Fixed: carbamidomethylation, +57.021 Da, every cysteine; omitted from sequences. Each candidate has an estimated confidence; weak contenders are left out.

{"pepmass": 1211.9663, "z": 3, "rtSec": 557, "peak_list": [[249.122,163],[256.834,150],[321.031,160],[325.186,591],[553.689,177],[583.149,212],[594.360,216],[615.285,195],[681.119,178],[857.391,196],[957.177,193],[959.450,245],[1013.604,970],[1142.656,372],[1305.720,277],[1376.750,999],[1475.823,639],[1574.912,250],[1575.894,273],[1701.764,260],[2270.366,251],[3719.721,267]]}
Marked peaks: y9+ 1013.604 | y10+ 1142.656 | y11+ 1305.720 | y12+ 1376.750 | y13+ 1475.823 | y14+ 1574.912 | b5-H2O+ 615.285 | b7-NH3+ 857.391 | a2+ 249.122 | PNL internal 325.186 | PNLVVA internal 594.360
Best candidate: EFLNEQLENIDLNYPNLVVAYEPIWAIGTKK
Confidence: toss-up
Alternatives: n/a
Observed mass: 3632.877 Da

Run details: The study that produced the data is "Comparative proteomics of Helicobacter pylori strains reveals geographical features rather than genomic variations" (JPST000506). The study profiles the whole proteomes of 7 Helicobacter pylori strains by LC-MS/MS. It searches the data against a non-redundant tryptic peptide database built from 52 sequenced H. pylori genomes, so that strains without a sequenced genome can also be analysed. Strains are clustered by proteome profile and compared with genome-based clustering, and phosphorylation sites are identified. Experimental condition: organism: Helicobacter pylori. The proteins had been digested by trypsin.